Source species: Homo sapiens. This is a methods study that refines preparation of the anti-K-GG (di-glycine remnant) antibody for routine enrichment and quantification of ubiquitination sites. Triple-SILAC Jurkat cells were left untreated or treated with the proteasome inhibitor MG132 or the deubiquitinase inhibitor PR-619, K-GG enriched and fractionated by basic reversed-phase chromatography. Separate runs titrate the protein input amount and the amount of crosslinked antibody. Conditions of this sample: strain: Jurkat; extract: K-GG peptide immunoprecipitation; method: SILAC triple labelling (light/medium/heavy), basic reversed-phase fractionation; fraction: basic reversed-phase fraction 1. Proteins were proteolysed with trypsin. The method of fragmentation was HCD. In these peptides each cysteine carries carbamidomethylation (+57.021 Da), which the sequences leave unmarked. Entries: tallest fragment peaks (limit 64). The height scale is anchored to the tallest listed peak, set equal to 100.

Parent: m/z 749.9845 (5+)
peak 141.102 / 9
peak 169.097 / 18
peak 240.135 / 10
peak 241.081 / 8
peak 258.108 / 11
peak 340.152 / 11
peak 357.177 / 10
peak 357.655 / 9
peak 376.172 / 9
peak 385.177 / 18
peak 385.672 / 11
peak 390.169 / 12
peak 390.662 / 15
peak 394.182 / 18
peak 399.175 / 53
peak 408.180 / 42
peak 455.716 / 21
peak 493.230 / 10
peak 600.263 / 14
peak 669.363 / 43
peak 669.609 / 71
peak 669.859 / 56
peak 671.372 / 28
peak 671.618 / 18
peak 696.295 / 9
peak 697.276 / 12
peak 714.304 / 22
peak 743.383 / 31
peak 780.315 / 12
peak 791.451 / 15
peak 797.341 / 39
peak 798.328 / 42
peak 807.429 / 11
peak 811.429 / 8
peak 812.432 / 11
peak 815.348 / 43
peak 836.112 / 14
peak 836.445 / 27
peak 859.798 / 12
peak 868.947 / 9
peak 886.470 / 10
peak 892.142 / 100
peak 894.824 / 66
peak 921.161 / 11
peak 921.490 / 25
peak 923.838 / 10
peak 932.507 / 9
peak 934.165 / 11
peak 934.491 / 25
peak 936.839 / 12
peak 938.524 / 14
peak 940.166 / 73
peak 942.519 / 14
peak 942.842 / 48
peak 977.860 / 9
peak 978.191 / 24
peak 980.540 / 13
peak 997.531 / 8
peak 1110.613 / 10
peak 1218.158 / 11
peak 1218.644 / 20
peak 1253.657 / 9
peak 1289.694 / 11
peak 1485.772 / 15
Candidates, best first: {"QEVENNTLGSPAASELLEHLKPTYWFSAHLHVK": "99%"}
PTMs: none | Precursor error: -1.0 ppm | Taxon: Homo sapiens | Stretches of unproven order: Q1-E2, E4-N5, S14-E18, H19-L20, P22-W25, S27-K33
Ion assignments: y7+ = 791.451, y8+ = 938.524, y12+ = 1485.772, y12++ = 743.383, y13++ = 807.429, y15++ = 932.507, y20++ = 1218.158, y20+++ = 812.432, y21++ = 1253.657, y21+++ = 836.112, y22+++ = 859.798, y23+++ = 892.142, y24+++ = 921.161, y25+++ = 940.166, y26+++ = 977.860, b2+ = 258.108, b3+ = 357.177, b5+ = 600.263, b6+ = 714.304, b7+ = 815.348, y8-NH3+ = 921.490, b2-NH3+ = 241.081, b3-NH3+ = 340.152, b6-H2O+ = 696.295, b6-NH3+ = 697.276, b7-H2O+ = 797.341, b7-NH3+ = 798.328, internal PA-CO = 141.102, internal PA = 169.097, internal PAA = 240.135, y21+++ iso1 = 836.445, y26+++ iso1 = 978.191